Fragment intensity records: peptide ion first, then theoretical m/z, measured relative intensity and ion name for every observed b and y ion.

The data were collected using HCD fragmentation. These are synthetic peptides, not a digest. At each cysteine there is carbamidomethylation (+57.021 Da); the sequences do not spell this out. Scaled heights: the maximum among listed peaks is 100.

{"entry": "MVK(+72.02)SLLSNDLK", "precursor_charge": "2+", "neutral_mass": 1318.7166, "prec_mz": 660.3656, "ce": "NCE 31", "msms": [[147.113, 22, "y1"], [231.116, 29, "b2"], [260.197, 25, "y2"], [375.224, 7, "y3"], [431.232, 34, "b3"], [489.267, 12, "y4"], [518.264, 5, "b4"], [545.311, 26, "y9++"], [576.299, 42, "y5"], [594.845, 1, "y10++"], [631.348, 2, "b5"], [689.383, 42, "y6"], [744.432, 1, "b6"], [802.467, 30, "y7"], [889.499, 100, "y8"], [1089.615, 69, "y9"], [1188.683, 7, "y10"]]}

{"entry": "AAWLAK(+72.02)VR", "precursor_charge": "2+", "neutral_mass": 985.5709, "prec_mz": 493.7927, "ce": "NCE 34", "msms": [[143.081, 8, "b2"], [175.119, 48, "y1"], [273.174, 4, "y4++"], [274.187, 9, "y2"], [329.161, 15, "b3"], [474.303, 18, "y3"], [545.341, 100, "y4"], [658.425, 83, "y5"], [844.504, 17, "y6"]]}

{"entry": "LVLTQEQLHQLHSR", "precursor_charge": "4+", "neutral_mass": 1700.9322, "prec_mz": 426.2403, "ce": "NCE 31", "msms": [[175.119, 11, "y1"], [200.109, 3, "y3++"], [213.160, 56, "b2"], [256.651, 2, "y4++"], [262.151, 16, "y2"], [297.503, 1, "y7+++"], [320.680, 1, "y5++"], [326.244, 3, "b3"], [340.190, 1, "y8+++"], [389.209, 22, "y6++"], [399.210, 22, "y3"], [425.890, 6, "y10+++"], [445.751, 11, "y7++"], [459.573, 16, "y11+++"], [497.267, 8, "y12+++"], [509.781, 9, "y8++"], [512.294, 24, "y4"], [530.290, 1, "y13+++"], [555.350, 1, "b5"], [574.302, 43, "y9++"], [595.830, 1, "b10++"], [638.331, 42, "y10++"], [640.353, 30, "y5"], [652.372, 1, "b11++"], [688.855, 100, "y11++"], [745.397, 8, "y12++"], [777.411, 27, "y6"], [890.495, 9, "y7"], [1018.554, 6, "y8"], [1147.597, 6, "y9"]]}